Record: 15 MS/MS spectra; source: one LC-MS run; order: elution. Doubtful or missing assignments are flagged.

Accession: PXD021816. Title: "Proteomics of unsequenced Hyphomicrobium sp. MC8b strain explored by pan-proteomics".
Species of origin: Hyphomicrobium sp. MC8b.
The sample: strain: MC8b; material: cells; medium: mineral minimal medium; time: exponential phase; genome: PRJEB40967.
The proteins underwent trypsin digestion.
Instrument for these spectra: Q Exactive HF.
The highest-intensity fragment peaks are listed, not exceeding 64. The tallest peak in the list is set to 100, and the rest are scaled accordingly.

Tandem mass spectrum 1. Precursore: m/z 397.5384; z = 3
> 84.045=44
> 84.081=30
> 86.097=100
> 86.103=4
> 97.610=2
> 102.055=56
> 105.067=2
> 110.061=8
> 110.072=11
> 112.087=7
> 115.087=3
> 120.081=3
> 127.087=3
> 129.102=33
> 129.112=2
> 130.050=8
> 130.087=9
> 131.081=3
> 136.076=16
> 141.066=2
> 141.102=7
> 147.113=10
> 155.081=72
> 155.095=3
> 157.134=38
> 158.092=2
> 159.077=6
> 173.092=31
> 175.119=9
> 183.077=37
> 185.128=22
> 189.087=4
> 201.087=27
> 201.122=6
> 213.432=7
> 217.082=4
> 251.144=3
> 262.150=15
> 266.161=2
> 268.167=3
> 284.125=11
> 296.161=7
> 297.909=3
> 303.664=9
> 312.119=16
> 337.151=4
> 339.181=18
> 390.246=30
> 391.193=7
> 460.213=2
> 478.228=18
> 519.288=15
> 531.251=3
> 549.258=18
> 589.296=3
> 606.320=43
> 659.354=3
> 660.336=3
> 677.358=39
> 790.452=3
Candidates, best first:
- EAEALATDSRK - high, 99%
Formula: C48H83N15O20 | Intensity explained: 68% | Protein match: ATP synthase subunit b (atpF, A0A1I7NQB5)
Fragment ions: 84.045 -> E-H2O immonium, 84.081 -> K-NH3 immonium, 86.097 -> L/I immonium, 102.055 -> a1, 112.087 -> R-NH3 immonium, 129.102 -> y1-H2O, 129.112 -> R immonium, 130.087 -> y1-NH3, 147.113 -> y1, 157.134 -> int. AL-CO, 173.092 -> a2, 183.077 -> b2-H2O, 185.128 -> int. AL, 189.087 -> int. TD-CO, 201.087 -> b2, 217.082 -> int. TD, 303.664 -> y5 2+, 312.119 -> b3-H2O, 339.181 -> y6 2+, 390.246 -> y3, 460.213 -> int. TDSR, 589.296 -> y5-NH3, 606.320 -> y5, 660.336 -> y6-NH3, 677.358 -> y6

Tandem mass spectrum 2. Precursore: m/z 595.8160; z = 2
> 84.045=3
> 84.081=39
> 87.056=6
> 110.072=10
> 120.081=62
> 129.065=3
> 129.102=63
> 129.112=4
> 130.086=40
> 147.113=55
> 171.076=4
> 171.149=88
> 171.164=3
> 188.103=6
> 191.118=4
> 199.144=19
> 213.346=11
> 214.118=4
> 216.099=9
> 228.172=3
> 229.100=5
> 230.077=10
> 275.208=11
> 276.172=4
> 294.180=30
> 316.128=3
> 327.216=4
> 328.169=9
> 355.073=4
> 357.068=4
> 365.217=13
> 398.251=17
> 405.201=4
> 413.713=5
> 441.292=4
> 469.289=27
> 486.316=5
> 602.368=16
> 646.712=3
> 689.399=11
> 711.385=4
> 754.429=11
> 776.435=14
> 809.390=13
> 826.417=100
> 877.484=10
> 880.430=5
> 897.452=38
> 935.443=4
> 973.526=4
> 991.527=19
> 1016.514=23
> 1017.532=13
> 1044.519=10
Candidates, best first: unidentified

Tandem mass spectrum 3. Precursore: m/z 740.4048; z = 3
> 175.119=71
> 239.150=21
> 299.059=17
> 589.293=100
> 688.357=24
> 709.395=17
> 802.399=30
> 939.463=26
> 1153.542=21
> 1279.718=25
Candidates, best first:
- VRAPEKTLAVVDHNVPTTDR with an M+1 precursor - fairly high, 90%
Formula: C95H160N30O31 | Intensity explained: 90%
Fragment ions: 175.119 -> y1, 239.150 -> b2-NH3, 589.293 -> y5, 688.357 -> y6, 802.399 -> y7, 939.463 -> y8, 1153.542 -> y10, 1279.718 -> b12

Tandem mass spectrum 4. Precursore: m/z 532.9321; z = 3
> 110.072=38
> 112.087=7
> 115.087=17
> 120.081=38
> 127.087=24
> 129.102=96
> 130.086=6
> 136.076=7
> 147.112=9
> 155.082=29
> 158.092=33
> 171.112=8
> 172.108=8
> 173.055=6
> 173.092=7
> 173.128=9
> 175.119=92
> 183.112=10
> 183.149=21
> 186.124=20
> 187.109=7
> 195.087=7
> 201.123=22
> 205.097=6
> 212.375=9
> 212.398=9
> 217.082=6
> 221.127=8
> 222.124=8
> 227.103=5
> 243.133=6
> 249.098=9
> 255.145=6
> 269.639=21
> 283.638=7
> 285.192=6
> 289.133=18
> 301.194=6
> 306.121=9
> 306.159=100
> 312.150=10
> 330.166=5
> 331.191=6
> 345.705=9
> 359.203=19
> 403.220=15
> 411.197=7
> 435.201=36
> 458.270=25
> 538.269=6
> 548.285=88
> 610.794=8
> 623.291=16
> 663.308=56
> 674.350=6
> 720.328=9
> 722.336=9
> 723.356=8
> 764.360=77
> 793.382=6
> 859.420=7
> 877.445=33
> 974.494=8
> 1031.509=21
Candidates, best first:
- DGKQHGPLTDVE[+14.0157]MR - low, 60%
- DGKQHGPLTD[+14.0157]VEMR - very low, 10%
- something unlisted - very low, 30%
Fragment ions, assuming the first: 110.072 -> H immonium, 112.087 -> R-NH3 immonium, 127.087 -> int. GP-CO, 155.082 -> int. GP, 158.092 -> y1-NH3, 173.055 -> b2, 175.119 -> y1, 186.124 -> int. GK, 195.087 -> int. HG, 217.082 -> int. TD, 243.133 -> int. VE[+14.0157], 283.638 -> b5 2+, 289.133 -> y2-NH3, 306.159 -> y2, 312.150 -> b6 2+, 330.166 -> int. LTD, 411.197 -> b4-H2O, 548.285 -> y4, 623.291 -> b6, 663.308 -> y5, 764.360 -> y6, 877.445 -> y7, 974.494 -> y8, 1031.509 -> y9

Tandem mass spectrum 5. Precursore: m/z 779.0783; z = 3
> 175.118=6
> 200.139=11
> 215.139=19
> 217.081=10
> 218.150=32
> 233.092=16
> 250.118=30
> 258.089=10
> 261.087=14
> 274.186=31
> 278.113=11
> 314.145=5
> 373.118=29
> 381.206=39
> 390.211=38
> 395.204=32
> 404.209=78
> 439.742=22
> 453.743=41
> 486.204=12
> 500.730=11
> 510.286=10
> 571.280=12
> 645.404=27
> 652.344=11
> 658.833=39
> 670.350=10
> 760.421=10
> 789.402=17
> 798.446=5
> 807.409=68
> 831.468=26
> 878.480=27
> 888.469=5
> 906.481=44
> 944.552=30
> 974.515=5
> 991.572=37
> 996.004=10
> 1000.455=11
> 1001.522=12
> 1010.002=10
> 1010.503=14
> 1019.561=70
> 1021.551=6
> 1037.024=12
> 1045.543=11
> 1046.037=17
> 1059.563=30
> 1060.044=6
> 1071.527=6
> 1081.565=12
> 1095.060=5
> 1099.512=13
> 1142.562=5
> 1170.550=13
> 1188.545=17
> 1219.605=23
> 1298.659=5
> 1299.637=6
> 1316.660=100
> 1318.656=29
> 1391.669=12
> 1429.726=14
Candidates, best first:
- ELGDRVHVLPC[+57.0215]DLADR[+14.0157]ASVAK - fairly high, 85%
- something unlisted - very low, 15%
Formula: C99H167N31O32S | Intensity explained: 65% | Protein match: 3-oxoacyl-[acyl-carrier-protein] reductase (HYPDE_30438, N0B678)
Fragment ions: 200.139 -> y2-H2O, 215.139 -> a2, 218.150 -> y2, 258.089 -> int. PC[+57.0215], 373.118 -> int. PC[+57.0215]D, 395.204 -> b7-H2O 2+, 404.209 -> b7 2+, 453.743 -> b8 2+, 486.204 -> int. LPC[+57.0215]D, 510.286 -> b9 2+, 571.280 -> b5, 645.404 -> y6, 652.344 -> b6-H2O, 658.833 -> y12 2+, 670.350 -> b6, 789.402 -> b7-H2O, 807.409 -> b7, 831.468 -> y8, 878.480 -> a8, 888.469 -> b8-H2O, 906.481 -> b8, 944.552 -> y9, 991.572 -> a9, 1010.002 -> b18 2+, 1010.503 -> b18 2+ 13C, 1019.561 -> b9, 1095.060 -> b20 2+, 1219.605 -> y11, 1298.659 -> y12-H2O, 1299.637 -> y12-NH3, 1316.660 -> y12, 1391.669 -> b12

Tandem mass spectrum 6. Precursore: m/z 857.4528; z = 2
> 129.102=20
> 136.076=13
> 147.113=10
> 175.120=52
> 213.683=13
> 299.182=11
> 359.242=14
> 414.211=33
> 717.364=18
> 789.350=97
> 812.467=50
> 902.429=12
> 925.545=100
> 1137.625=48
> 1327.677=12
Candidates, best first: unassigned

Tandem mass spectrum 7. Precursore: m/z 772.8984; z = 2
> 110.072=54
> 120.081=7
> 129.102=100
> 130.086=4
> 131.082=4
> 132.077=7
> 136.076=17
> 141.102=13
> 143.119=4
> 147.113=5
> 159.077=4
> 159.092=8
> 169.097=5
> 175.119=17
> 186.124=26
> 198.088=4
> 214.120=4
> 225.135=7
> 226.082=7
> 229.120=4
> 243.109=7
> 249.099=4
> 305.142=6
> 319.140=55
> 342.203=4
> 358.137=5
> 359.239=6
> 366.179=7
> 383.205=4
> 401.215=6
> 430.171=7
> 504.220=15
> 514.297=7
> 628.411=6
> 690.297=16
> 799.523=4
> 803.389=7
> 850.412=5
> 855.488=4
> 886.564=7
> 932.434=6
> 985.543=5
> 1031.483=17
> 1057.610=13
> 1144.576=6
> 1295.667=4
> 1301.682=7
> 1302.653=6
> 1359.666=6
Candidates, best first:
- GKGSAIVEIWGQH[+15.9949]F - medium, 75%
- something unlisted - very low, 25%
Fragment ions: 110.072 -> H immonium, 120.081 -> F immonium, 131.082 -> int. SA-CO, 159.077 -> int. SA, 159.092 -> W immonium, 169.097 -> b2-NH3, 186.124 -> b2, 225.135 -> b3-H2O, 319.140 -> y2, 342.203 -> int. IVE, 383.205 -> b5-H2O, 401.215 -> b5, 430.171 -> y3-NH3, 504.220 -> y4, 514.297 -> b6, 690.297 -> y5, 803.389 -> y6, 855.488 -> b9, 932.434 -> y7, 1031.483 -> y8, 1144.576 -> y9, 1302.653 -> y11, 1359.666 -> y12

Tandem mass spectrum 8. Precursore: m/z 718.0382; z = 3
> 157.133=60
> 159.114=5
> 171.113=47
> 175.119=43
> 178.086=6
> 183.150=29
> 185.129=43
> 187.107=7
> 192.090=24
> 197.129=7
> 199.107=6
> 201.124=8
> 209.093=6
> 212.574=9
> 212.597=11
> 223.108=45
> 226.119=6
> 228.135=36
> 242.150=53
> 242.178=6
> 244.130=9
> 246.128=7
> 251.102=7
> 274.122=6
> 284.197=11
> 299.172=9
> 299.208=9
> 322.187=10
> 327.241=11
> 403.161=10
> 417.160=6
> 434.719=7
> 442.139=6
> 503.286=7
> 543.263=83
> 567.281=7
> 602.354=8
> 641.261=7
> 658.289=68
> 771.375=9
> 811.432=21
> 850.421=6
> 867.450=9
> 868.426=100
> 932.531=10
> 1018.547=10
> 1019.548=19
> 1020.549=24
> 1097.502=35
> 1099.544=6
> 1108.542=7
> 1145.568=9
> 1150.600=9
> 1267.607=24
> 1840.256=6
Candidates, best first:
- ALGIGVSTSVGIGGDPIN[+0.9840]GSSHR - fairly high, 90%
Formula: C90H150N28O33 | Intensity explained: 63%
Fragment ions: 157.133 -> a2, 159.114 -> int. VS-CO, 171.113 -> int. LG, 175.119 -> y1, 185.129 -> b2, 187.107 -> int. VS, 226.119 -> int. GVS-H2O, 228.135 -> int. GIG, 242.150 -> b3, 244.130 -> int. GVS, 284.197 -> int. LGI, 434.719 -> y8 2+, 543.263 -> y5, 641.261 -> y6-NH3, 658.289 -> y6, 771.375 -> y7, 850.421 -> y8-H2O, 868.426 -> y8, 1097.502 -> y11, 1267.607 -> y13

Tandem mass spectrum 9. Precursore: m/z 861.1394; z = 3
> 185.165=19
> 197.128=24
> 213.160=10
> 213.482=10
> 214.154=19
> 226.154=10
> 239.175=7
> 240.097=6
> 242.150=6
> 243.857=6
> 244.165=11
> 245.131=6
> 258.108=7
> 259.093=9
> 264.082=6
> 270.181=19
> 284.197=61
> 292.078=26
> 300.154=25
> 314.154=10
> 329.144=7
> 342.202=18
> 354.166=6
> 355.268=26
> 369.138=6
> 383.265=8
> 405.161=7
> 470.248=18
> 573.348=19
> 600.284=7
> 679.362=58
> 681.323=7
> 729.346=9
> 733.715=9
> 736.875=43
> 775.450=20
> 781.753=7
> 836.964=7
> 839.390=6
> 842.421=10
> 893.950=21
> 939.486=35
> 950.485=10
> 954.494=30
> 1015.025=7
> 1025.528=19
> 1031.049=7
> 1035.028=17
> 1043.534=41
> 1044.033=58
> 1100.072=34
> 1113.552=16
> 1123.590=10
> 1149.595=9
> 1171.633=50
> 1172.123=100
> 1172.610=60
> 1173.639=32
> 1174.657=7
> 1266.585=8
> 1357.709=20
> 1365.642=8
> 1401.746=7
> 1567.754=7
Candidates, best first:
- LGLVIGEIGEKNNLT[+27.9949]VSQDELRR - very low, 20%
- LGLVIGEIGEKNNLTVS[+27.9949]QDELRR - very low, 15%
- something unlisted - medium, 65%
Fragment ions, assuming the first: 270.181 -> int. GLV, 284.197 -> b3, 300.154 -> int. IGE, 342.202 -> int. LT[+27.9949]V, 355.268 -> a4, 383.265 -> b4, 573.348 -> y4, 736.875 -> y12 2+, 893.950 -> y15 2+, 950.485 -> y16 2+, 1015.025 -> y17 2+, 1035.028 -> y18-NH3 2+, 1043.534 -> y18 2+, 1044.033 -> y18 2+ 13C, 1100.072 -> y19 2+, 1113.552 -> y9-H2O, 1149.595 -> y20 2+

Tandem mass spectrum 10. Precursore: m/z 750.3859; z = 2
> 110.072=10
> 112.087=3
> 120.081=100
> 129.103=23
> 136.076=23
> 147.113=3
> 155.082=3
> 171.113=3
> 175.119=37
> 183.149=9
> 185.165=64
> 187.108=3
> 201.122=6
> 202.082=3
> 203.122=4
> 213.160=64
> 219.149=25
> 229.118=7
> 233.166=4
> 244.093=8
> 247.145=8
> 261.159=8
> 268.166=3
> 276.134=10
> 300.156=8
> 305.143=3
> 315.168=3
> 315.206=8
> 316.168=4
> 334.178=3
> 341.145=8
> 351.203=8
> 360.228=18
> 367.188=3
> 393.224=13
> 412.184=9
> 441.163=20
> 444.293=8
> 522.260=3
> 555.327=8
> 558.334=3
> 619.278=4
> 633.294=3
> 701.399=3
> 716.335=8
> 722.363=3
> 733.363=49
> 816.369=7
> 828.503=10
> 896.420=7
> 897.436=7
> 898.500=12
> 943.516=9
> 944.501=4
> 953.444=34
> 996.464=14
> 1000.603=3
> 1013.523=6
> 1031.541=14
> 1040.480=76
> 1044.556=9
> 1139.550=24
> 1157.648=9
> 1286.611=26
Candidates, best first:
- VIFVSGYPNEAFR with an M+1 precursor - fairly high, 90%
Formula: C71H103N17O19 | Intensity explained: 70%
Fragment ions: 112.087 -> R-NH3 immonium, 120.081 -> F immonium, 136.076 -> Y immonium, 175.119 -> y1, 185.165 -> a2, 187.108 -> int. VS, 213.160 -> b2, 219.149 -> int. FV-CO, 233.166 -> int. IF-CO, 244.093 -> int. NE, 247.145 -> int. FV, 261.159 -> int. IF, 316.168 -> int. FVS-H2O, 334.178 -> int. FVS, 341.145 -> int. PNE, 360.228 -> b3, 367.188 -> y6 2+, 393.224 -> y3, 412.184 -> int. PNEA, 522.260 -> y4, 619.278 -> y5-NH3, 716.335 -> y6-NH3, 733.363 -> y6, 896.420 -> y7, 953.444 -> y8, 1040.480 -> y9, 1139.550 -> y10, 1286.611 -> y11

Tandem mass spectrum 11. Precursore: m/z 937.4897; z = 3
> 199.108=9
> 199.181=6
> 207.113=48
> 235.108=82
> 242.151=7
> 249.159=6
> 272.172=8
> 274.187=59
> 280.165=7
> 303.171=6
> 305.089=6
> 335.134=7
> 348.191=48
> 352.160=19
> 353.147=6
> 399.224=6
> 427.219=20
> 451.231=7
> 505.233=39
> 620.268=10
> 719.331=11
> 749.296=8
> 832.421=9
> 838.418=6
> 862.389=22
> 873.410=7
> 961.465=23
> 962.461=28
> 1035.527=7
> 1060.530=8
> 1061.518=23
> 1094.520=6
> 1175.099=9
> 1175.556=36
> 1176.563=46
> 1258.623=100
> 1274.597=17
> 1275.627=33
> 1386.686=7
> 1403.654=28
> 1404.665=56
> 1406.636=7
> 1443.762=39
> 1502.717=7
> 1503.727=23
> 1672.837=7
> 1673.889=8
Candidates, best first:
- AYIIYDGQVLTQGKPSEIISNEDVR with an M+2 precursor - fairly high, 90%
Formula: C124H198N32O42 | Intensity explained: 44%
Fragment ions: 207.113 -> a2, 235.108 -> b2, 274.187 -> y2, 348.191 -> b3, 427.219 -> int. PSEI, 719.331 -> y6, 832.421 -> y7, 1035.527 -> y19 2+, 1258.623 -> y11, 1443.762 -> y13, 1672.837 -> y15

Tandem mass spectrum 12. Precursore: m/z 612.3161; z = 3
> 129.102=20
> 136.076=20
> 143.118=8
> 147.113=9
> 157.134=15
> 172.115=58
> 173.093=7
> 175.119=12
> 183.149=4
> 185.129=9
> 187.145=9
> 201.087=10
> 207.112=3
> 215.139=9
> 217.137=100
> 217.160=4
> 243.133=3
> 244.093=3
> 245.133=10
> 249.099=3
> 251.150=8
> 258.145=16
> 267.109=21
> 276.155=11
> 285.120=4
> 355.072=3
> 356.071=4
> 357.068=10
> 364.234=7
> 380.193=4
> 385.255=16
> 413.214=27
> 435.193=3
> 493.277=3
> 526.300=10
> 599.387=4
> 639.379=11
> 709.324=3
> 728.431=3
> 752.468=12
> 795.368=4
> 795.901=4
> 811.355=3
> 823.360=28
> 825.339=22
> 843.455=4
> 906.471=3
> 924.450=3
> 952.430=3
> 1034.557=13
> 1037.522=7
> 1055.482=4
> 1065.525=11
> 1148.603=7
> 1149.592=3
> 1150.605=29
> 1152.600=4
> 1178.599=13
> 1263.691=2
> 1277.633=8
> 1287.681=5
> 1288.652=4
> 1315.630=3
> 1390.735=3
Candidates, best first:
- MIAELENPYILIHEK plus a sodium ion in place of a proton (+21.982 Da), site not determined - fairly high, 90%
Protein match: Chaperonin GroEL (groEL, A0A1I7MYD5)
Fragment ions: 129.102 -> y1-H2O, 136.076 -> Y immonium, 147.113 -> y1, 157.134 -> int. IA-CO, 173.093 -> int. AE-CO, 185.129 -> int. IA, 201.087 -> int. AE, 207.112 -> y3 2+, 215.139 -> int. EL-CO, 217.137 -> a2, 243.133 -> int. EL, 245.133 -> b2, 249.099 -> int. HE-H2O, 251.150 -> int. IH, 258.145 -> y2-H2O, 267.109 -> int. HE, 276.155 -> y2, 364.234 -> int. LIH, 380.193 -> int. IHE, 413.214 -> y3, 493.277 -> int. LIHE, 526.300 -> y4, 639.379 -> y5, 709.324 -> b6, 752.468 -> y6, 795.368 -> a7, 795.901 -> y13 2+, 823.360 -> b7, 843.455 -> y14-H2O 2+, 1277.633 -> y10, 1390.735 -> y11

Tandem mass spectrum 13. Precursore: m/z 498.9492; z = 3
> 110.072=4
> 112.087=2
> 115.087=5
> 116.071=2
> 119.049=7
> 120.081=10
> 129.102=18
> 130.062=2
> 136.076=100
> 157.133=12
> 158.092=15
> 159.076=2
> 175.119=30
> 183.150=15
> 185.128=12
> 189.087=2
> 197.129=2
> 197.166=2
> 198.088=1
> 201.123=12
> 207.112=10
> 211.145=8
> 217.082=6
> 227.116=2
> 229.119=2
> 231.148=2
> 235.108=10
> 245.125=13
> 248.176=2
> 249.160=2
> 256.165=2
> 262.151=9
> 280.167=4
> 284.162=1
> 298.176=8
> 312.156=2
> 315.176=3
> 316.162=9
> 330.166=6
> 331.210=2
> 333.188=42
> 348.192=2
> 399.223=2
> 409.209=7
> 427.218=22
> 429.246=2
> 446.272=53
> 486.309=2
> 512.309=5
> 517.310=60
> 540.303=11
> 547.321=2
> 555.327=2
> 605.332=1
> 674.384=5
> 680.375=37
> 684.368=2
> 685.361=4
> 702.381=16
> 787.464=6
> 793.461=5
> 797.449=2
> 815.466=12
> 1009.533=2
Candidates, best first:
- K[+14.0157]FPVSELYALASR - very low, 25%
- KFPVSE[+14.0157]LYALASR - very low, 5%
- something unlisted - medium, 70%
Fragment ions, assuming the first: 112.087 -> R-NH3 immonium, 120.081 -> F immonium, 136.076 -> Y immonium, 157.133 -> int. AL-CO, 158.092 -> y1-NH3, 159.076 -> int. AS, 175.119 -> y1, 185.128 -> int. AL, 189.087 -> int. SE-CO, 197.129 -> int. PV, 207.112 -> int. YA-CO, 217.082 -> int. SE, 235.108 -> int. YA, 245.125 -> y2-NH3, 256.165 -> int. ALA, 262.151 -> y2, 284.162 -> int. PVS, 312.156 -> int. SEL-H2O, 315.176 -> y3-H2O, 316.162 -> y3-NH3, 330.166 -> int. SEL, 333.188 -> y3, 348.192 -> int. LYA, 429.246 -> y4-NH3, 446.272 -> y4, 486.309 -> b4, 517.310 -> y5, 555.327 -> b5-H2O, 674.384 -> a6, 680.375 -> y6, 684.368 -> b6-H2O, 685.361 -> b6-NH3, 702.381 -> b6, 793.461 -> y7, 797.449 -> b7-H2O, 815.466 -> b7, 1009.533 -> y9

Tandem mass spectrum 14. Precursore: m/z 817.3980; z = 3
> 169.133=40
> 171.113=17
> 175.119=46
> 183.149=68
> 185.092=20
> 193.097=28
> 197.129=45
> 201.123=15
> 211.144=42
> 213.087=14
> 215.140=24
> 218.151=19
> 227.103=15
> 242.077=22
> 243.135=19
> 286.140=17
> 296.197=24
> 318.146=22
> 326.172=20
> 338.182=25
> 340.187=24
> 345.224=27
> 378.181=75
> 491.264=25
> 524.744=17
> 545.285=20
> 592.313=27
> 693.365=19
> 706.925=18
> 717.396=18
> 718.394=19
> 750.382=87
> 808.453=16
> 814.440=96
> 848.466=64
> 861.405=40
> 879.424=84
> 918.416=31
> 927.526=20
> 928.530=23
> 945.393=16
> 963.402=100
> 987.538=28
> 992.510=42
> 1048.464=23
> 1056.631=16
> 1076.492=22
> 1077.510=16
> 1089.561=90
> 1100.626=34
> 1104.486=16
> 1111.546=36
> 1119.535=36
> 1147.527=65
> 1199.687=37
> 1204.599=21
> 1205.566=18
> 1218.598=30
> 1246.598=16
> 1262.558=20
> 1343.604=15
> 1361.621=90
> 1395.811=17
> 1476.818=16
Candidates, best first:
- VGTGEGPEVDIAVDPLEGTTIC[+57.0215]AK and a sodium ion in place of a proton (+21.982 Da), position not fixed by the fragments - fairly high, 90%
Fragment ions: 171.113 -> int. AV, 183.149 -> int. PL-CO, 185.092 -> int. DP-CO, 197.129 -> int. TI-H2O, 201.123 -> y2-NH3, 211.144 -> int. PL, 213.087 -> int. DP, 215.140 -> int. TI, 218.151 -> y2, 227.103 -> int. PE, 243.135 -> int. LE, 286.140 -> int. AVD, 326.172 -> int. PEV, 338.182 -> y6-H2O 2+, 340.187 -> int. PLE, 378.181 -> y3, 491.264 -> y4, 545.285 -> y10 2+, 592.313 -> y5, 693.365 -> y6, 750.382 -> y7, 879.424 -> y8, 945.393 -> b10-H2O, 963.402 -> b10, 992.510 -> y9, 1076.492 -> b11, 1089.561 -> y10, 1119.535 -> a12, 1147.527 -> b12, 1204.599 -> y11, 1218.598 -> a13, 1246.598 -> b13, 1343.604 -> b14-H2O, 1361.621 -> b14

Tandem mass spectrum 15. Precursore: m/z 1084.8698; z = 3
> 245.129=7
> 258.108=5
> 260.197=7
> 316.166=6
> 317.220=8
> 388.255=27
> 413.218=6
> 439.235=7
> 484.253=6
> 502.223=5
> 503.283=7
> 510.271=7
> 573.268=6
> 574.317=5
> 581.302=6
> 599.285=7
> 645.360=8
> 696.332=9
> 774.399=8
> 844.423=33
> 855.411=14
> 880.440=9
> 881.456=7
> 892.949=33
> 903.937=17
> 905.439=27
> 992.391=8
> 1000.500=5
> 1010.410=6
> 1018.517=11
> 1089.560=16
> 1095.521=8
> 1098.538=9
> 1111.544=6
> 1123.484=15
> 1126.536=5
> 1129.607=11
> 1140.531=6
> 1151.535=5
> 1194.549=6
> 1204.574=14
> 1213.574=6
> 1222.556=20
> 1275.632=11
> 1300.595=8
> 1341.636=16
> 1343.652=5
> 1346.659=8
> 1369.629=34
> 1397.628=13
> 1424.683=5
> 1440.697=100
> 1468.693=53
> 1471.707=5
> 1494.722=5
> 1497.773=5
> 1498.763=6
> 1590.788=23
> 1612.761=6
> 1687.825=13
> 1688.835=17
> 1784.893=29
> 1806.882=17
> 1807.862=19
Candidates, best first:
- GAVDETGAEASIVFVPPPFAADAIMEAADAGIK with a sodium ion in place of a proton (+21.982 Da); the site is not settled - fairly high, 90%
Protein match: Succinate--CoA ligase [ADP-forming] subunit alpha (sucD, N0BG90)
Fragment ions: 245.129 -> int. PF, 258.108 -> int. GAE, 260.197 -> y2, 316.166 -> int. PFA, 317.220 -> y3, 388.255 -> y4, 413.218 -> int. PPFA, 439.235 -> int. PPPF, 484.253 -> int. PPFAA, 503.283 -> y5, 510.271 -> int. PPPFA, 573.268 -> int. PFAADA, 574.317 -> y6, 599.285 -> int. PPFAAD, 645.360 -> y7, 774.399 -> y8, 844.423 -> y17 2+, 892.949 -> y18 2+, 905.439 -> y9, 992.391 -> b11-H2O, 1000.500 -> y10-H2O, 1010.410 -> b11, 1018.517 -> y10, 1089.560 -> y11, 1123.484 -> b12, 1204.574 -> y12, 1222.556 -> b13, 1275.632 -> y13, 1341.636 -> a14, 1346.659 -> y14, 1369.629 -> b14, 1440.697 -> a15, 1468.693 -> b15, 1590.788 -> y16, 1687.825 -> y17, 1688.835 -> y17 13C, 1784.893 -> y18